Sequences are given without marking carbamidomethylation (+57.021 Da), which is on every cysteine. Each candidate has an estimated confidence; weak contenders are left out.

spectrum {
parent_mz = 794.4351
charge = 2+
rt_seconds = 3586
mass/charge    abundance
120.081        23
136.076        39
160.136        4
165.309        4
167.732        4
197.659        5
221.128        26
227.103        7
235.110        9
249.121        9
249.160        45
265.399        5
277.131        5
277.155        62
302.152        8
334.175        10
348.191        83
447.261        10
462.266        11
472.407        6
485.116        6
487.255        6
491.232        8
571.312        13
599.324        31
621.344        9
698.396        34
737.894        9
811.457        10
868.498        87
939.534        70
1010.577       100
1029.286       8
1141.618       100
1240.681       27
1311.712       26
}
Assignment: IYAVMAAGLVHSVTR
Match confidence: 0.99
Mods: none
Molecular formula: C71H118N20O19S
Precursor mass error: -2.9 ppm
Explained intensity: 84%
Backbone bonds with an ion: 10 of 14
From protein: Protein Wnt-16 (WNT16, Q9UBV4)
Residues: 123-137
Taxon: Homo sapiens
Stretches of unproven order: G8-L9, S12-R15
Fragment annotation: y11+ = 1141.618 | y10+ = 1010.577 | y8+ = 868.498 | b3+ = 348.191 | y9+ = 939.534 | b2+ = 277.155 | a2+ = 249.160 | immonium Y = 136.076 | y6+ = 698.396 | y5+ = 599.324 | y12+ = 1240.681 | y13+ = 1311.712 | y11++ = 571.312 | y4+ = 462.266 | int(YAV) = 334.175 | b4+ = 447.261 | y14++ = 737.894 | int(YA) = 235.110 | int(AVM) = 302.152

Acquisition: The sample material stems from Homo sapiens. Fragmentation used: HCD.